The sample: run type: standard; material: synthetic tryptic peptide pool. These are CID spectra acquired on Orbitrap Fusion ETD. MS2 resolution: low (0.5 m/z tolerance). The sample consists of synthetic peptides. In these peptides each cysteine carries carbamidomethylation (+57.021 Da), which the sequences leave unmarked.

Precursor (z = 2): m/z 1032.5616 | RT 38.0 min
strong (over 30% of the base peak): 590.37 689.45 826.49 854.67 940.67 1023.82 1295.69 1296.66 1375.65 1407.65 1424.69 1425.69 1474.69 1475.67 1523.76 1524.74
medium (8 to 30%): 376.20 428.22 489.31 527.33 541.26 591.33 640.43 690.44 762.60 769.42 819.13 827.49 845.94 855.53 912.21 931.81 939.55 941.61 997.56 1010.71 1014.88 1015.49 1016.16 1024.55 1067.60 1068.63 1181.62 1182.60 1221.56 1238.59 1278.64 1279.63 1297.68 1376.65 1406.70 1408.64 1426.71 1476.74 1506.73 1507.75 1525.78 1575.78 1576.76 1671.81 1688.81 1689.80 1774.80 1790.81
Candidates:
- ALGDALVENNQLHVTLTQK | 0.99
PTMs: none
Formula: C89H150N26O30
Error: +3.6 ppm
Backbone bonds with an ion: 15 of 18
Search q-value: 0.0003
Precursor neutral mass: 2063.109 Da
Stretches of unproven order: A1-L2, T17-K19
Peak annotations:
- y3, 376.20
- b5, 428.22
- y4, 489.31
- b6, 541.26
- y5, 590.37
- b7, 640.43
- y6, 689.45
- y6+i, 690.44
- y13(2+), 762.60
- b8, 769.42
- y14(2+), 819.13
- y7, 826.49
- y7+i, 827.49
- y15(2+), 854.67
- y16(2+), 912.21
- y8, 939.55
- y17(2+), 940.67
- p-18(2+), 1023.82
- y9, 1067.60
- y9+i, 1068.63
- y10, 1181.62
- y10+i, 1182.60
- b12-17, 1221.56
- b12, 1238.59
- y11-17, 1278.64
- y11-17+i, 1279.63
- y11, 1295.69
- y11+i, 1296.66
- b13, 1375.65
- b13+i, 1376.65
- y12-18, 1406.70
- y12-17, 1407.65
- y12-17+i, 1408.64
- y12, 1424.69
- y12+i, 1425.69
- b14, 1474.69
- b14+i, 1475.67
- y13-17, 1506.73
- y13-17+i, 1507.75
- y13, 1523.76
- y13+i, 1524.74
- b15, 1575.78
- b15+i, 1576.76
- b16-17, 1671.81
- b16, 1688.81